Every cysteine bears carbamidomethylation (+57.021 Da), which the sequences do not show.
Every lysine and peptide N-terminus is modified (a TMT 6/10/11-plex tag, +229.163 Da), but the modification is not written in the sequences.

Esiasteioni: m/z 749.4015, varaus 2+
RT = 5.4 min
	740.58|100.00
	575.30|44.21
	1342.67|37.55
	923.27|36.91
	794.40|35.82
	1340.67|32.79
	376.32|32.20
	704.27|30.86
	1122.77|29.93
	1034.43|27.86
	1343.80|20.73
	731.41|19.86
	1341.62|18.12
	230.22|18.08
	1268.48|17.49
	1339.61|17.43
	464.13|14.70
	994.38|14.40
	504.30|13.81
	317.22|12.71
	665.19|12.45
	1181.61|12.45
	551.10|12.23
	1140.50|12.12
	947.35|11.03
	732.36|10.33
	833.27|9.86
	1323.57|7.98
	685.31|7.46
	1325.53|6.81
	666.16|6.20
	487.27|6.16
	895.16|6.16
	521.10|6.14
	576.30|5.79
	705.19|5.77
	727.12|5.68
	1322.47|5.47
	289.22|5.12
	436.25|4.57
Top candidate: SFSNEEAQK - 99%
Calculated mass: 1496.7877 Da
Precursor mass error: +0.5 ppm
Bonds covered: 8 of 8
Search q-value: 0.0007
Species: Homo sapiens
Neutral mass: 1496.788 Da
Residues the ladder does not order: none
Annotated peaks:
| m/z | ion |
|---|---|
| 289.22 | a1 |
| 317.22 | b1 |
| 376.32 | y1 |
| 436.25 | a2 |
| 464.13 | b2 |
| 487.27 | y2-NH3 |
| 504.30 | y2 |
| 551.10 | b3 |
| 575.30 | y3 |
| 576.30 | y3 isotope |
| 665.19 | b4 |
| 666.16 | b4 isotope |
| 704.27 | y4 |
| 705.19 | y4 isotope |
| 740.58 | parent-H2O++ |
| 794.40 | b5 |
| 833.27 | y5 |
| 923.27 | b6 |
| 947.35 | y6 |
| 994.38 | b7 |
| 1034.43 | y7 |
| 1181.61 | y8 |

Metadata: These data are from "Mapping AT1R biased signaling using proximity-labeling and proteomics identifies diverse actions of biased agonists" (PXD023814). Derived from Homo sapiens. Recorded for this sample: material: cells (streptavidin-enriched proximity-labeled proteins); genotype: doxycycline-inducible AT1R-APEX overexpression; extract: biotin-streptavidin enrichment; method: TMT multiplexed labeling, Orbitrap. Protein digestion was performed with trypsin. For these spectra the fragmentation method was CID. MS2 resolution: low (0.5 m/z tolerance).